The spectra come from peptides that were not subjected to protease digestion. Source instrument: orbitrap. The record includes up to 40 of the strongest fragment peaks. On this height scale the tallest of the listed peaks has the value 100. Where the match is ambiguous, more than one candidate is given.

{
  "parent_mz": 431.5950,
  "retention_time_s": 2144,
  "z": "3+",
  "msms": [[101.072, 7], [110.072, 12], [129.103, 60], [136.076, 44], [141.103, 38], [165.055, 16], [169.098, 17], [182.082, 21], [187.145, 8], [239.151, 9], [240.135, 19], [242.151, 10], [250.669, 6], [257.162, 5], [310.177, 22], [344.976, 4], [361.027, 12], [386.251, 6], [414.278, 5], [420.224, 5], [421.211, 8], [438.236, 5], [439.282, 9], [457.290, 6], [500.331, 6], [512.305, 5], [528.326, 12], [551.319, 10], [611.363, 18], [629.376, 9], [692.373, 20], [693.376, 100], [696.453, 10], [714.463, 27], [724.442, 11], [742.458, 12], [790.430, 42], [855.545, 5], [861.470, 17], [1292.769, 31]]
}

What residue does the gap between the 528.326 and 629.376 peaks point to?
Difference 101.050, in line with threonine (T) (residue mass 101.048).

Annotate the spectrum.
182.082 (y1 +Y), 310.177 (y2 +K), 438.236 (y3 +Q), 551.319 (y4 +I), 386.251 (b3 +RTK), 457.290 (b4 +A), 528.326 (b5 +A), 629.376 (b6 +T), 742.458 (b7 +I), 855.545 (b8 +I), 420.224 (y3-H2O), 421.211 (y3-NH3), 439.282 (b4-H2O), 611.363 (b6-H2O), 724.442 (b7-H2O), 500.331 (a5), 714.463 (a7), 1292.769 (p), 101.072 (imm Q), 136.076 (imm Y)

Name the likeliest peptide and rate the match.
1) RTKAATIIQKY - 0.99

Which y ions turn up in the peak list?
y1, y2, y3 and y4.

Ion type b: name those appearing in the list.
b3, b4, b5, b6, b7 and b8.